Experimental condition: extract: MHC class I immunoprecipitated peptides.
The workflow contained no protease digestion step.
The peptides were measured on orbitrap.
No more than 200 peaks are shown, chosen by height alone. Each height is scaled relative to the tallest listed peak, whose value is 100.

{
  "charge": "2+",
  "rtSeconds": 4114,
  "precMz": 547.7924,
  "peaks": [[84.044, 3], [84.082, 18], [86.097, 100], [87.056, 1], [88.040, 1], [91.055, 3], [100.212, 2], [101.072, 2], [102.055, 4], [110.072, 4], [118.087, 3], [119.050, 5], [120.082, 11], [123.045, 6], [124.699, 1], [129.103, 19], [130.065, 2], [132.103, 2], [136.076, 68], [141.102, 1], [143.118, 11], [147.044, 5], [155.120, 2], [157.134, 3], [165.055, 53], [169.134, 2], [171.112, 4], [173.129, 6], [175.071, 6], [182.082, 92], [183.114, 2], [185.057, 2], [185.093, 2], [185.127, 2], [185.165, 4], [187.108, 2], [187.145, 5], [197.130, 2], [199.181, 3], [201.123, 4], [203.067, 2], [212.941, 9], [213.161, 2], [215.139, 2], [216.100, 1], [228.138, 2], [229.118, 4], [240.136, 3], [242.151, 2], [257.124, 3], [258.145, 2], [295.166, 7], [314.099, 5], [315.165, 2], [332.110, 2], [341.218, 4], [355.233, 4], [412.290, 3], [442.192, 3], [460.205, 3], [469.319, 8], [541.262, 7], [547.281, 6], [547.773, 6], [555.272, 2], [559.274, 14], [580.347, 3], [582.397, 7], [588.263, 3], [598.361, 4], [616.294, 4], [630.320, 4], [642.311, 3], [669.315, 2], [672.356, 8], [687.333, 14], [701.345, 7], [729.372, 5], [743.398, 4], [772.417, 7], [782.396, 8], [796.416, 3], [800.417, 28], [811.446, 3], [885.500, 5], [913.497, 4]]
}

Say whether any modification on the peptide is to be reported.
No, none.

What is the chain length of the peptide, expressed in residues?
The peptide is 10 residues long.

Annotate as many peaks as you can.
y1: 182.082
y2: 295.166
b2: 203.067
b3: 332.110
b4: 460.205
b5: 559.274
b6: 672.356
b7: 743.398
b8: 800.417
b9: 913.497
b2-H2O: 185.057
b3-H2O: 314.099
b4-H2O: 442.192
b5-H2O: 541.262
a1: 88.040
a2: 175.071
a8: 772.417
a9: 885.500
int GL-CO: 143.118
int IA-CO: 157.134
int GL: 171.112
int IA: 185.127
int VI-CO: 185.165
int VI: 213.161
int EK-H2O: 240.136
int IAG: 242.151
int EK: 258.145
int VIAG: 341.218
int IAGL: 355.233
int KVIA: 412.290
immonium E-H2O: 84.044
immonium K-NH3: 84.082
immonium L/I: 86.097
immonium E: 102.055
immonium Y: 136.076

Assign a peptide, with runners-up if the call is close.
DSEKVIAGLY 99%

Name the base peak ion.
At m/z 86.097: immonium L/I, corresponding to the immonium ion of leucine or isoleucine.

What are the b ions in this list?
b2, b3, b4, b5, b6, b7, b8 and b9.

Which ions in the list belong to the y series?
y1 and y2.

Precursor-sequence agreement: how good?
The calculated m/z equals 547.7900; accordingly, the error equals +4.3 ppm.